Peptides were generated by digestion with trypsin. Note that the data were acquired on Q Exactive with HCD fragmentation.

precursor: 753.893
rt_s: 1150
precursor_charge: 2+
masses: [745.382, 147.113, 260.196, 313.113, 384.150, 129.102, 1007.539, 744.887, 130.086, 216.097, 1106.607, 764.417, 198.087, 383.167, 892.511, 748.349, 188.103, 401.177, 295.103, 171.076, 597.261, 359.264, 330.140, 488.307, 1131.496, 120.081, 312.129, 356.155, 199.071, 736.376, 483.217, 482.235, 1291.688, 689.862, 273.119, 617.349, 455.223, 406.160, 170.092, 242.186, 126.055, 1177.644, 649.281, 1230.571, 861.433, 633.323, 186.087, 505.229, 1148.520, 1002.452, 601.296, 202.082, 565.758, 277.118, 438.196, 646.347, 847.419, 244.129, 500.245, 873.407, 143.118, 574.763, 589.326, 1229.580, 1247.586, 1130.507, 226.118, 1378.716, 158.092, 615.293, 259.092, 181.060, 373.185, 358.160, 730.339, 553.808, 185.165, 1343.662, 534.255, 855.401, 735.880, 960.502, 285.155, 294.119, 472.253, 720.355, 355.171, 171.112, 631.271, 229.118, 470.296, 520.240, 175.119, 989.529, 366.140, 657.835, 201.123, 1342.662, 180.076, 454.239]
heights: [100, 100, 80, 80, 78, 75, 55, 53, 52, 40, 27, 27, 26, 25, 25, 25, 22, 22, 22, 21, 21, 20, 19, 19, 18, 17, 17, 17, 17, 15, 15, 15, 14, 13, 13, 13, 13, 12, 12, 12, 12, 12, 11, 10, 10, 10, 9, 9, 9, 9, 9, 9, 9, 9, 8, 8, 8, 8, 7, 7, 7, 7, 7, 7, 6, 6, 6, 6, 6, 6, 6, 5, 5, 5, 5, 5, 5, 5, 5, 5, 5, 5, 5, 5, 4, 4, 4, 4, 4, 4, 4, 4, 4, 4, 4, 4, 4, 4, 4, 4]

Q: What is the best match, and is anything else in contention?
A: QSNAVDKFEEVLK [very strong]

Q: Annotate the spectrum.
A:
- p-17^2+, 745.382
- y1, 147.113
- y2, 260.196
- b3-17, 313.113
- b4-17, 384.150
- y1-18, 129.102
- y8, 1007.539
- p-18^2+, 744.887
- y1-17, 130.086
- b2, 216.097
- y9, 1106.607
- y6, 764.417
- b2-18, 198.087
- b4-18, 383.167
- y7, 892.511
- a2, 188.103
- b4, 401.177
- b6-18, 597.261
- y3, 359.264
- b3, 330.140
- y4, 488.307
- b10-17, 1131.496
- imm(F), 120.081
- b3-18, 312.129
- b2-17, 199.071
- b5-17, 483.217
- b5-18, 482.235
- y11, 1291.688
- y12^2+, 689.862
- internal-SNA, 273.119
- y5, 617.349
- internal-FEE, 406.160
- y2-18, 242.186
- y10, 1177.644
- b11-17, 1230.571
- internal-NA, 186.087
- internal-FEEV, 505.229
- b10, 1148.520
- b9-17, 1002.452
- internal-SN, 202.082
- b10-18^2+, 565.758
- internal-FE, 277.118
- y11^2+, 646.347
- internal-DK, 244.129
- b5, 500.245
- b8-17, 873.407
- internal-AV-28, 143.118
- b10^2+, 574.763
- y10^2+, 589.326
- b11-18, 1229.580
- b11, 1247.586
- b10-18, 1130.507
- y12, 1378.716
- internal-NA-28, 158.092
- b11-18^2+, 615.293
- internal-EE, 259.092
- a4, 373.185
- internal-EEV, 358.160
- y9^2+, 553.808
- b12-18 iso1, 1343.662
- internal-KFEE, 534.255
- internal-NAV, 285.155
- a5, 472.253
- internal-AV, 171.112
- internal-EV, 229.118
- y4-18, 470.296
- internal-DKFE, 520.240
- y8-18, 989.529
- internal-EV-28, 201.123
- b12-18, 1342.662

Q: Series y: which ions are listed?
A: y1, y2, y3, y4, y5, y6, y7, y8, y9, y10, y11 and y12.